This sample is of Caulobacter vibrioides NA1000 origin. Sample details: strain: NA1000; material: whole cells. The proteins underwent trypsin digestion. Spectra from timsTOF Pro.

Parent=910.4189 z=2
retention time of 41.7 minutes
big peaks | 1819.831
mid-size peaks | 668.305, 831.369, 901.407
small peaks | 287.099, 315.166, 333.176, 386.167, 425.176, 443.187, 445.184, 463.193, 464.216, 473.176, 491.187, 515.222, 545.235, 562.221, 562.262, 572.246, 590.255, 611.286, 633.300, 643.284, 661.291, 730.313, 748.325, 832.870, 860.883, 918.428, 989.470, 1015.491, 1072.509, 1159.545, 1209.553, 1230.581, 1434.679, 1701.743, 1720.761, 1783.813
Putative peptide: VGGGDGFASGLAYGFMEGK
Confidence: confident, 99%
Close rivals: none
Mods: none; Theoretical neutral mass: 1818.8247 Da; Intensity explained: 94%; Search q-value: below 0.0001; Protein: 2-dehydro-3-deoxygluconokinase (CCNA_01563, A0A0H3C7R2); Protein positions: 306-324; Organism: Caulobacter vibrioides; Observed mass: 1818.823 Da; Order not fixed by the main ion series: G2-D5, E17-K19
Peak annotations: 287.099: int GGGD, 315.166: y3-H2O, 333.176: y3, 386.167: b5, 425.176: b6-H2O, 443.187: b6, 464.216: y4, 562.262: a7, 572.246: b7-H2O, 590.255: b7, 611.286: y5, 633.300: a8, 643.284: b8-H2O, 661.291: b8, 668.305: y6, 730.313: b9-H2O, 748.325: b9, 831.369: y7, 860.883: y18^2, 901.407: precursor-H2O^2, 918.428: b11, 989.470: b12, 1015.491: y9, 1072.509: y10, 1159.545: y11, 1209.553: b14, 1230.581: y12, 1434.679: y14, 1720.761: y18, 1819.831: precursor